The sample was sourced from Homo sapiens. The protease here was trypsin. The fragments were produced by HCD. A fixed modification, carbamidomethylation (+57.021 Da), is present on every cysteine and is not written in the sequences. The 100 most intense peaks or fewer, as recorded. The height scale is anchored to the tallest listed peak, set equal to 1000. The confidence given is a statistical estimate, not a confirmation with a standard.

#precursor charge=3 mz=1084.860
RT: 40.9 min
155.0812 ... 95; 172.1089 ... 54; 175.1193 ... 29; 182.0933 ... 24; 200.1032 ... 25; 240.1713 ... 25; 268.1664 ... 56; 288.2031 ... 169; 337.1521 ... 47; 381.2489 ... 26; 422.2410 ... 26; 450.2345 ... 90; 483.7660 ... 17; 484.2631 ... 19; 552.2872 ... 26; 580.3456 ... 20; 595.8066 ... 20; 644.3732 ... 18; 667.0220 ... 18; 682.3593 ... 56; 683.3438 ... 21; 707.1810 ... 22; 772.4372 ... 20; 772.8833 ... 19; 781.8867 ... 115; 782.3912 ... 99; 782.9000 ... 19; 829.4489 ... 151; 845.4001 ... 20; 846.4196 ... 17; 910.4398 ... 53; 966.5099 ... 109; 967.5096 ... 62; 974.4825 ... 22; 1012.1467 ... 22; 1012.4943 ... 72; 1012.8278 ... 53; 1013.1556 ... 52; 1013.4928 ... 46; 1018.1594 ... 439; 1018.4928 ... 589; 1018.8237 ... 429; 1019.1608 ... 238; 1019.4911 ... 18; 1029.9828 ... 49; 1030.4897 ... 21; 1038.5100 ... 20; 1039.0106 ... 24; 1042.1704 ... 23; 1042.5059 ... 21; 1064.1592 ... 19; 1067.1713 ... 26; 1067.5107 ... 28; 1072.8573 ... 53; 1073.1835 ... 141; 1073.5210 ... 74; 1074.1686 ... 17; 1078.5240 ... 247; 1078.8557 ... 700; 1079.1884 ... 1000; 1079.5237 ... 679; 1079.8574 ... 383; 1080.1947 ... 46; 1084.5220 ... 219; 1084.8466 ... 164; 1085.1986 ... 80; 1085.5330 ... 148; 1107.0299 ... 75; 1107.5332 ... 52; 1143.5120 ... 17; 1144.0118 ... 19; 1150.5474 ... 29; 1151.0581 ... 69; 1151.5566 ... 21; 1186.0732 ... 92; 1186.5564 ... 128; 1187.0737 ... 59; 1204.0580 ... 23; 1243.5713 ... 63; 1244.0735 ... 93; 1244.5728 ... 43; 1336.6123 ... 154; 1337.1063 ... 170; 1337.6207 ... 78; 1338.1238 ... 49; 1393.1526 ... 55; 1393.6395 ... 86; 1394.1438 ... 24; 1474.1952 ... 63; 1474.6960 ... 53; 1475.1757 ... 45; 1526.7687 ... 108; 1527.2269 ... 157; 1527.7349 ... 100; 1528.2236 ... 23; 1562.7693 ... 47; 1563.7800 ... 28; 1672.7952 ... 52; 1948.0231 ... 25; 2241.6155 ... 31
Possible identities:
- QAPGLLWDASHQQEQPTSSSHHGGAGAVEIR as its M+1 isotope [90%]
Molecular formula: C138H211N45O47
Theoretical neutral mass: 3250.5504 Da
Share of listed intensity explained: 78%
Backbone bonds with an ion: 19 of 30
Protein: Bcl2-associated agonist of cell death (BAD, Q92934)
Protein positions: 40-70
Taxon: Homo sapiens
Measured neutral mass: 3251.558 Da (M+1 peak)
Order taken from the database: Q1-A2, P3-L5, E14-Q15, P16-S19, G24-A25, G26-E29
Peak assignments:
155.08,PG internal
172.11,a2
175.12,y1
182.09,b2-H2O
200.10,b2
268.17,PGL internal
288.20,y2
337.15,b4-NH3
381.25,PGLL internal
450.23,b5-NH3
483.77,y10^2
484.26,y10^2+i
552.29,y11^2
580.35,b6
595.81,y12^2
644.37,y6
682.36,PGLLWD internal
772.44,y8
772.88,y16-H2O^2
781.89,y16^2
782.39,y16^2+i
782.90,y16^2+2i
829.45,y9
845.40,b15^2
910.44,y18^2
966.51,y10
967.51,y10+i
974.48,y19^2
1018.16,y29^3
1018.49,y29^3+i
1018.82,y29^3+2i
1019.16,y29^3+3i
1029.98,y20-NH3^2
1030.49,y20-NH3^2+i
1038.51,y20^2
1039.01,y20^2+i
1078.52,p-H2O^3
1078.86,p-NH3^3
1079.19,p-NH3^3+i
1079.52,p-NH3^3+2i
1079.86,p-NH3^3+3i
1084.52,p^3
1107.03,y21^2
1107.53,y21^2+i
1143.51,b21^2
1144.01,b21^2+i
1150.55,y22^2
1151.06,y22^2+i
1151.56,y22^2+2i
1186.07,y23^2
1243.57,y24^2
1244.07,y24^2+i
1244.57,y24^2+2i
1336.61,y25^2
1337.11,y25^2+i
1393.15,y26^2
1474.20,b29-NH3^2
1474.70,b29-NH3^2+i
1562.77,y16
1563.78,y16+i
1672.80,b15-NH3